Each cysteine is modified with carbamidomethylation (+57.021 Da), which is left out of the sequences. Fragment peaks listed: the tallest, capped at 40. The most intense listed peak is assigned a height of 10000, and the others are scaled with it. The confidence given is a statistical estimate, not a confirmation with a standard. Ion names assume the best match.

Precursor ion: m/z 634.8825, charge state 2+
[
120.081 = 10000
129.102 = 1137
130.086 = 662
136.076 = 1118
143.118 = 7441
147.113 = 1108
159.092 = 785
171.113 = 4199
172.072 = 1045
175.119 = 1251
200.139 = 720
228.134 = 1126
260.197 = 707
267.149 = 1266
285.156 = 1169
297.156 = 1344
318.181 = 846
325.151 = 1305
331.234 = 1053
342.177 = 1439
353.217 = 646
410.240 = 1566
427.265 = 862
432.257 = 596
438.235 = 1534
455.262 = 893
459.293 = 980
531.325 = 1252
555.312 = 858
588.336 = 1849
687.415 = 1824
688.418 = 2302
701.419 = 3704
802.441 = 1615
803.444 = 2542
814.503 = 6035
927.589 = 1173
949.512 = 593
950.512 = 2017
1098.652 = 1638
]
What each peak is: 147.113 -> y1, 260.197 -> y2, 331.234 -> y3, 459.293 -> y4, 588.336 -> y5, 701.419 -> y6, 814.503 -> y7, 927.589 -> y8, 1098.652 -> y10, 171.113 -> b2, 228.134 -> b3, 342.177 -> b4, 455.262 -> b5, 129.102 -> y1-H2O, 130.086 -> y1-NH3, 325.151 -> b4-NH3, 438.235 -> b5-NH3, 143.118 -> a2, 200.139 -> a3, 427.265 -> a5, 172.072 -> int GN, 285.156 -> int LGN
Top hit: GLGNILLEQALK
Reliability: 0.99
Modifications: none
Calculated mass: 1267.7500 Da
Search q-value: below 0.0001
Protein's organism: Myxococcus xanthus

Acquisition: The sample under study is from Myxococcus xanthus DK 1622. The sample: strain: DK1622 derivative. The proteins underwent trypsin digestion. These spectra were measured on Q Exactive.